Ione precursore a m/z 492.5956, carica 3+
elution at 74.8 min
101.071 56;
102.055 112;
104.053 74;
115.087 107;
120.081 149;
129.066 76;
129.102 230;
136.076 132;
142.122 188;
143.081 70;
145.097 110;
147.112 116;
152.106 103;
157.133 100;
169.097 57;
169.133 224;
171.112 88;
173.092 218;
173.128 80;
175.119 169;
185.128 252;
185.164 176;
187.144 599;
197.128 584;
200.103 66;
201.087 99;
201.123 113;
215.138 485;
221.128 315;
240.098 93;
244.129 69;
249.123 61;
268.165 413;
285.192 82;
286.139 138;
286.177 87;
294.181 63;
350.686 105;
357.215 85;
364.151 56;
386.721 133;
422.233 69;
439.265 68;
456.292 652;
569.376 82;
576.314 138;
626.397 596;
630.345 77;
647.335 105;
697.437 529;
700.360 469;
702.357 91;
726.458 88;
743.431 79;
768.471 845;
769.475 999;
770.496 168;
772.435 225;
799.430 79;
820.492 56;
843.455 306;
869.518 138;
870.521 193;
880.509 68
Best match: TFDIGVPVADGEKK
Match probability: 90%
Other candidates: none
PTMs: none
Elemental formula: C66H106N16O22
Theoretical neutral mass: 1474.7668 Da
Explained intensity: 12%
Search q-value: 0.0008
Residues whose order the peaks leave open: T1-F2, I4-V6, P7-V8, A9-K13
Peak annotations:
| m/z | ion |
|---|---|
| 147.112 | y1 |
| 647.335 | y6 |
| 843.455 | y8 |
| 422.233 | y8++ |
| 249.123 | b2 |
| 364.151 | b3 |
| 129.102 | y1-H2O |
| 221.128 | a2 |
| 102.055 | imm E |
| 120.081 | imm F |
Probable co-eluting peptide: LTAAGLPLAR, 2+, precursor 491.81. Ions: y1 175.119, b2 215.138, b3 286.177, b4 357.215, y4 456.292, y5 569.376, y6 626.397, y7 697.437, y8 768.471, y9 869.518

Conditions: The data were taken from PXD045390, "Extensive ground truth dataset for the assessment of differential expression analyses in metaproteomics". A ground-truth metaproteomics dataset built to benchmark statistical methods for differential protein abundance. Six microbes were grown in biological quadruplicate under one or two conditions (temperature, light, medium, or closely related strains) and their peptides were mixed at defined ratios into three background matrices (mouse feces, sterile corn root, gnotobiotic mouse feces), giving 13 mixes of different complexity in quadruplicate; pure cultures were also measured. Proteins were subjected to digestion with trypsin. Instrument: Orbitrap Exploris 480; fragmentation: HCD.